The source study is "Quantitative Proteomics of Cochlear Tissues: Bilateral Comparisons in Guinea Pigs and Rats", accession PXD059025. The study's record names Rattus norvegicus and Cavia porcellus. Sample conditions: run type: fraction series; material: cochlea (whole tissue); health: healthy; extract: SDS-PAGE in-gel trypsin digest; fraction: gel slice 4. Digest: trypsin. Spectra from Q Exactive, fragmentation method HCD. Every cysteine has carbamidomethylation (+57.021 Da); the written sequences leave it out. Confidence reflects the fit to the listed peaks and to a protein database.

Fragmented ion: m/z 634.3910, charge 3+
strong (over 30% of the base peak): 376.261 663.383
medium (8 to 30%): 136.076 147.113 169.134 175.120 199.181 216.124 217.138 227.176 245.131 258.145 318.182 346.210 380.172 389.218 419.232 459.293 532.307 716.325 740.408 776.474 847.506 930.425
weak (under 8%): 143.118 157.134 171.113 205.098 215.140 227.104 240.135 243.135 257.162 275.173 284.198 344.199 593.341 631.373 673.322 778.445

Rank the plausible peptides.
LIGLTTVVSAVALGFLAQK, near certain

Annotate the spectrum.
663.383: y6
199.181: a2
258.145: y2-NH3
776.474: y7
318.182: int(LGF)
346.210: y3
847.506: y8
227.176: b2
147.113: y1
459.293: y4
389.218: int(ALGF)
284.198: b3
275.173: y2
257.162: y2-H2O

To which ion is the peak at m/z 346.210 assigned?
The signal at m/z 346.210 corresponds to y3, namely the last 3 residues (AQK), charge 1+.

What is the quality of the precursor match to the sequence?
Since the calculated m/z is 634.3872, the error works out to +6.0 ppm.